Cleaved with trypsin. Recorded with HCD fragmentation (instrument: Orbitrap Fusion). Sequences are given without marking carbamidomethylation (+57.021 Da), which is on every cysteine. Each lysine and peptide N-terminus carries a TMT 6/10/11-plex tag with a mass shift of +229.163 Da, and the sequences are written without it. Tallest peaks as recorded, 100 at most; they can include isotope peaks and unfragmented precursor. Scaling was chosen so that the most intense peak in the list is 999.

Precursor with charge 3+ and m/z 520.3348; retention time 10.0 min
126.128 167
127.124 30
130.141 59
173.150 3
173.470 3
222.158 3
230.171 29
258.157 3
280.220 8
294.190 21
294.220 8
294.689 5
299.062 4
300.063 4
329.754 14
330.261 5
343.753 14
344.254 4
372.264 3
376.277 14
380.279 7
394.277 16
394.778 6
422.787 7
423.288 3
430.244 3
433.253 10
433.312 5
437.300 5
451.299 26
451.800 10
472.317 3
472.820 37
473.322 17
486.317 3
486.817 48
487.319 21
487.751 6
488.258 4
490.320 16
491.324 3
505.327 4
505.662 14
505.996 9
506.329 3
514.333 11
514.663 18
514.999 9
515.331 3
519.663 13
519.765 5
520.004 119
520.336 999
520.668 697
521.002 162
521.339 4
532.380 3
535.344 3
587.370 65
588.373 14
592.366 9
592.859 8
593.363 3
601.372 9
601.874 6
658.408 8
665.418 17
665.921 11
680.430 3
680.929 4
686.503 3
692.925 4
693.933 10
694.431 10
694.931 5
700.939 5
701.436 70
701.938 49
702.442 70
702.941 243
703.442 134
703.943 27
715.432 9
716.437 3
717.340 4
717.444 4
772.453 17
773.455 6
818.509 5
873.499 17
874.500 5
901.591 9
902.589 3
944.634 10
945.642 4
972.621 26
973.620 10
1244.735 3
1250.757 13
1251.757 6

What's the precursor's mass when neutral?
Take the m/z, subtract 1.00728, multiply what remains by 3, and you get 1557.983 Da.

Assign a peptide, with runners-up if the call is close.
KVTGGAPNK
Assignment confidence: firm

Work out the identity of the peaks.
- 376.277: y1
- 490.320: y2
- 587.370: y3
- 294.190: y3^2
- 658.408: y4
- 715.432: y5
- 772.453: y6
- 258.157: y6^3
- 873.499: y7
- 294.220: b1^2
- 686.503: b2
- 343.753: b2^2
- 394.277: b3^2
- 422.787: b4^2
- 901.591: b5
- 451.299: b5^2
- 972.621: b6
- 486.817: b6^2
- 535.344: b7^2
- 592.366: b8^2
- 944.634: a6
- 514.333: precursor-H2O^3
- 514.663: precursor-NH3^3
- 520.336: precursor^3
- 230.171: whole tag
- 126.128: tag reporter
- 127.124: tag reporter
- 130.141: tag reporter
- 294.689: y3^2 isotope
- 344.254: b2^2 isotope
- 394.778: b3^2 isotope
- 423.288: b4^2 isotope
- 451.800: b5^2 isotope
- 487.319: b6^2 isotope
- 491.324: y2 isotope
- 514.999: precursor-NH3^3 isotope
- 515.331: precursor-NH3^3 2nd isotope
- 520.668: precursor^3 isotope
- 521.002: precursor^3 2nd isotope
- 521.339: precursor^3 3rd isotope
- 588.373: y3 isotope
- 716.437: y5 isotope
- 773.455: y6 isotope
- 874.500: y7 isotope
- 902.589: b5 isotope
- 945.642: a6 isotope
- 973.620: b6 isotope